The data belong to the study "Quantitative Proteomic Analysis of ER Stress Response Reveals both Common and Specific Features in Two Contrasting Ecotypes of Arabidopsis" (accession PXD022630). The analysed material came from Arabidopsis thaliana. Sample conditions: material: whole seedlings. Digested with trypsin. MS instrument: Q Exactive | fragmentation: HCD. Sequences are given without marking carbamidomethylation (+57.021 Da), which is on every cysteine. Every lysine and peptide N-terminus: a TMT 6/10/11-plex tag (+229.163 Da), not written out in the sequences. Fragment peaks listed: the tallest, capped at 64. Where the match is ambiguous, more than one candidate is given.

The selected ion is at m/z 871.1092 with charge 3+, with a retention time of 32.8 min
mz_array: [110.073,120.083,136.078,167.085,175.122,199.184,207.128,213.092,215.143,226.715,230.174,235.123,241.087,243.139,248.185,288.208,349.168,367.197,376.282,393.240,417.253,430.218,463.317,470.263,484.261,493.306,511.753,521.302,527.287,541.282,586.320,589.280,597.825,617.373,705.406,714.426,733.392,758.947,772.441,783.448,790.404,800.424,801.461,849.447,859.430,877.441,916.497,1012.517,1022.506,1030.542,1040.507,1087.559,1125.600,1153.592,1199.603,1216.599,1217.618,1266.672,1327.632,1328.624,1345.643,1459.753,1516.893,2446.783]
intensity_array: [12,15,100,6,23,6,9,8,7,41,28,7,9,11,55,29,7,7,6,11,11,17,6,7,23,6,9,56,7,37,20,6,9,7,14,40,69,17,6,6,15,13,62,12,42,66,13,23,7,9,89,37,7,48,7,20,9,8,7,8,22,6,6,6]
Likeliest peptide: YQPDGSYLIEEGNDSPSLELR (0.99)
Molecular formula: C111[13C]4H176N27[15N]O41
Calculated mass: 2610.2652 Da
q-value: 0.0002
Labelled peaks: {"136.078": "Y immonium", "175.122": "y1", "213.092": "internal PD", "215.143": "internal IE-CO", "230.174": "intact tag", "243.139": "internal IE", "288.208": "y2", "393.240": "b1", "417.253": "y3", "493.306": "a2", "521.302": "b2", "617.373": "y5", "714.426": "y6", "733.392": "b4", "783.448": "y7-H2O", "790.404": "b5", "801.461": "y7", "849.447": "a6", "859.430": "b6-H2O", "877.441": "b6", "916.497": "y8", "1012.517": "y9-H2O", "1022.506": "b7-H2O", "1030.542": "y9", "1040.507": "b7", "1087.559": "y10", "1125.600": "a8", "1153.592": "b8", "1216.599": "y11", "1217.618": "y11 isotope", "1266.672": "b9", "1327.632": "y12-H2O", "1328.624": "y12-NH3", "1345.643": "y12"}